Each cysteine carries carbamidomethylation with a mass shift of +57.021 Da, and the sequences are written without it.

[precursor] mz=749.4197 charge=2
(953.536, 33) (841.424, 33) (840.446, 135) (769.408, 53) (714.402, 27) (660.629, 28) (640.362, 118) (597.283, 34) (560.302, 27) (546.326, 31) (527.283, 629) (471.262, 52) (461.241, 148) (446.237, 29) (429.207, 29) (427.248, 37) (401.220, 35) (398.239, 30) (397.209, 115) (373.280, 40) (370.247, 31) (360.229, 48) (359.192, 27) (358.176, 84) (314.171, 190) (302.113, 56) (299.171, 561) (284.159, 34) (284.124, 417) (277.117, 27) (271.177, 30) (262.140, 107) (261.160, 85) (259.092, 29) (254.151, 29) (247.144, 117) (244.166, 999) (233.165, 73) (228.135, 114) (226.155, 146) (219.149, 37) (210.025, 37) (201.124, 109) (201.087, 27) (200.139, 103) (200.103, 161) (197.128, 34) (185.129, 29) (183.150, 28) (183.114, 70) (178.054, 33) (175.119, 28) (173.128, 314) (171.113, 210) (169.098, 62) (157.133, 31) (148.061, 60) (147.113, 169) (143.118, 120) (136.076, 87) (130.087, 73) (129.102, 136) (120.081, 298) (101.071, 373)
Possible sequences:
* VAQVFLAEIPADPK, probability 0.99
Mods: none; Chemical formula: C70H112N16O20; Calculated monoisotopic mass: 1496.8239 Da; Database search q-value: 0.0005; From protein: Dedicator of cytokinesis protein 8 (Dock8, Q8C147); Organism: Mus musculus; Neutral mass: 1496.825 Da
What each peak is:
m/z 244.166: y2
m/z 527.283: y5
m/z 299.171: b3
m/z 284.124: PAD internal
m/z 101.071: immonium Q
m/z 120.081: immonium F
m/z 171.113: b2
m/z 314.171: LAE internal
m/z 147.113: y1
m/z 200.103: AQ internal
m/z 461.241: FLAE internal
m/z 226.155: y2-H2O
m/z 129.102: y1-H2O
m/z 840.446: y8
m/z 143.118: a2
m/z 640.362: y6
m/z 247.144: VF internal
m/z 397.209: IPAD internal
m/z 228.135: QV internal
m/z 200.139: QV-CO internal
m/z 261.160: FL internal
m/z 130.087: y1-NH3
m/z 233.165: FL-CO internal
m/z 169.098: PA internal
m/z 769.408: y7
m/z 360.229: VFL internal
m/z 219.149: VF-CO internal
m/z 953.536: y9
m/z 157.133: LA-CO internal
m/z 370.247: a4
m/z 398.239: b4
m/z 271.177: a3
m/z 185.129: LA internal
m/z 446.237: AQVF internal
m/z 359.192: y3
m/z 201.087: AE internal

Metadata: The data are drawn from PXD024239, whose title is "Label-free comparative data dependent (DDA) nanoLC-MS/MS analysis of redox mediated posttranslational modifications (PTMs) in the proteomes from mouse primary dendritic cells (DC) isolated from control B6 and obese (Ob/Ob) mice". This one is from Mus musculus. Digest: trypsin. Instrument | Q Exactive HF.